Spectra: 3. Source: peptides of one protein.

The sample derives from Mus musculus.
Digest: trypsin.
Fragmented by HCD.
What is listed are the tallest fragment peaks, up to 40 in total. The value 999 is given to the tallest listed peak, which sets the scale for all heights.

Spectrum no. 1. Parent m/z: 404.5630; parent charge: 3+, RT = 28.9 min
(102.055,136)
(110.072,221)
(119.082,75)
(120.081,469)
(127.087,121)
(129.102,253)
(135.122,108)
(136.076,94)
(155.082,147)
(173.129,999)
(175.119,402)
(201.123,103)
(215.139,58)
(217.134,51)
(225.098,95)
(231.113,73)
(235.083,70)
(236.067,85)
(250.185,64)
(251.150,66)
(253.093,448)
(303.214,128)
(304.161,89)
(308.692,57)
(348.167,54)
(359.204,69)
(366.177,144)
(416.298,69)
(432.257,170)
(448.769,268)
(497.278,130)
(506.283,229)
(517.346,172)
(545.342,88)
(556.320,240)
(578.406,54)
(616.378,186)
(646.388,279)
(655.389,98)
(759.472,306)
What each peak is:
Imm-E 102.055
Imm-H 110.072
a2 173.129
y1 175.119
b2 201.123
internal-TL 215.139
internal-DH-28 225.098
internal-HL 251.150
internal-DH 253.093
y2 303.214
internal-LDH 366.177
y3 416.298
y7^2 448.769
y8-18^2 497.278
y8^2 506.283
y4 517.346
y5 646.388
y6 759.472
Best match: SLDHLETLKR (99%)

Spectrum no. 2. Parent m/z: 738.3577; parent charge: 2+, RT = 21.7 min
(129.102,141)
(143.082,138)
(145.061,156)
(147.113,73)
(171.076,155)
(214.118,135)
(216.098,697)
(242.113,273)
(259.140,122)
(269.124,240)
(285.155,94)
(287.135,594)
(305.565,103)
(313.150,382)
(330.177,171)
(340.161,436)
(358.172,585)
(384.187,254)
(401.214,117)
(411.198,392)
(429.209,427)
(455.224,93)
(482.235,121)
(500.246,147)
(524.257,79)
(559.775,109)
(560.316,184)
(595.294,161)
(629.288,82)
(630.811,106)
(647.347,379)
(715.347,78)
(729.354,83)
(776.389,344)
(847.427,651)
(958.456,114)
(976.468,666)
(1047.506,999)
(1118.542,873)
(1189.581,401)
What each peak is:
y1-18 129.102
internal-AA 143.082
b2 145.061
y1 147.113
internal-AAA 214.118
b3 216.098
a4 259.140
b4-18 269.124
internal-AAAA 285.155
b4 287.135
a5 330.177
b5-18 340.161
b5 358.172
a6 401.214
b6-18 411.198
b6 429.209
b7-18 482.235
b7 500.246
y12^2 524.257
y13^2 559.775
y7 560.316
y14^2 595.294
b8 629.288
y15^2 630.811
y8 647.347
precursor-18^2 729.354
y9 776.389
y10 847.427
y11-18 958.456
y11 976.468
y12 1047.506
y13 1118.542
y14 1189.581
Best match: SGAAAAAEAESGGGGGKK (99%)

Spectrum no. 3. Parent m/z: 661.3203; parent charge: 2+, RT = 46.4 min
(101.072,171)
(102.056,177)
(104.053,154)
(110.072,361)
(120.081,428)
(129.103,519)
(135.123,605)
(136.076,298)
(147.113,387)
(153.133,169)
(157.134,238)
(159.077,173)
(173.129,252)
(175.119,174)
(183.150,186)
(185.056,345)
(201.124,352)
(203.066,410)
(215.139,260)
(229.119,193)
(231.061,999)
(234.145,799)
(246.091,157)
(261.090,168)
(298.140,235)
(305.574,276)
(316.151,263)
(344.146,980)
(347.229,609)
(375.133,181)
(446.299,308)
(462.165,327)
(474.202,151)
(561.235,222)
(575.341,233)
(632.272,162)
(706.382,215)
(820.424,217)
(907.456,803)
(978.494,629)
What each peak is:
Imm-E 102.056
Imm-M 104.053
y1-18 129.103
y1 147.113
internal-AS 159.077
internal-IS-28 173.129
internal-IS 201.124
a2 203.066
internal-DL 229.119
b2 231.061
y2 234.145
internal-NM 246.091
internal-ME 261.090
a3 316.151
b3 344.146
y3 347.229
internal-NME 375.133
y4 446.299
internal-SNME 462.165
internal-NMEV 474.202
y5 575.341
y6 706.382
y7 820.424
y8 907.456
y9 978.494
Best match: DDLASNMEVISK (99%)

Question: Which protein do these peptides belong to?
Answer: Myosin-1 (Myh1, Q5SX40).